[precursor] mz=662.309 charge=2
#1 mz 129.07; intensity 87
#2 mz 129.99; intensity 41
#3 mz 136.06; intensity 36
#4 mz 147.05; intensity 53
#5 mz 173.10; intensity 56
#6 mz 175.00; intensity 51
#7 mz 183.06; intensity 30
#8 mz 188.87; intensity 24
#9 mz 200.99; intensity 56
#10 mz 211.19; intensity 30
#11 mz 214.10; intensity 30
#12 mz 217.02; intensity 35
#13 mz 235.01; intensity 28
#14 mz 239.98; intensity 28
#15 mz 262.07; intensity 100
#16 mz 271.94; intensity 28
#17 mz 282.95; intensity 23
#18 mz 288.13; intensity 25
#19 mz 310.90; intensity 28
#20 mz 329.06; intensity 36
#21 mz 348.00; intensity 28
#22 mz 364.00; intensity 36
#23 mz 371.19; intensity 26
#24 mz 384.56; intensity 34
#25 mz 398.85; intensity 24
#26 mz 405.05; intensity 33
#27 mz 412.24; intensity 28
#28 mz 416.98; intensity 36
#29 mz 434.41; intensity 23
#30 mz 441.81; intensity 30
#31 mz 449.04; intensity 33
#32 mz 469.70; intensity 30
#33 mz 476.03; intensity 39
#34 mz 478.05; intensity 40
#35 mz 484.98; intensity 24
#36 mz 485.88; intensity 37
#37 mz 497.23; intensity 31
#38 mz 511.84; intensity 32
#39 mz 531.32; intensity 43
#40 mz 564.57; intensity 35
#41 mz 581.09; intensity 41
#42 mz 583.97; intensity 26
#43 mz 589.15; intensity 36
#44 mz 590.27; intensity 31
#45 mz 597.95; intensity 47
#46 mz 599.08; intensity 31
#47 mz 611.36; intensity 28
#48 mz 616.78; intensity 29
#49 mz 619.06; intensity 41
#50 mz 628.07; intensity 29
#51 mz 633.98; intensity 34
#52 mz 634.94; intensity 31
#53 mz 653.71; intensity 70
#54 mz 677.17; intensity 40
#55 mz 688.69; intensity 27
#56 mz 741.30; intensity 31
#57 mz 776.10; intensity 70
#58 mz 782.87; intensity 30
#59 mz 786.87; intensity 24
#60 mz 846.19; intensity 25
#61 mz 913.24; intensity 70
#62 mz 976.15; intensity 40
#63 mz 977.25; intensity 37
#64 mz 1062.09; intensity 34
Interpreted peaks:
147.05 y1 +K
405.05 y3 +EE
476.03 y4 +A
776.10 y7 +GNE
976.15 y9 +SL
200.99 b2 +SL
348.00 b3 +M[+15.9949]
416.98 b4-H2O
173.10 a2
Call: SLM[+15.9949]SLGNEAEEK (99%)
Theoretical neutral mass: 1322.6024 Da
Backbone bonds with an ion: 6 of 11
From protein: Zinc finger ZZ-type and EF-hand domain-containing protein 1 (ZZEF1, O43149)
Residues: 1392-1403
Order taken from the database: S1-L2, S4-L5, G6-E8

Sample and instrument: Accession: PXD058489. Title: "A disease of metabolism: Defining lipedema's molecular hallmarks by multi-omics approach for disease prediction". Sample origin: Homo sapiens. Conditions of this sample: run type: fraction series; material: subcutaneous adipose tissue; fraction: gel slice 1. Protein cleavage by trypsin. Data were collected on Orbitrap Fusion Lumos. Fragments were measured at unit resolution, so match them within 0.5 m/z.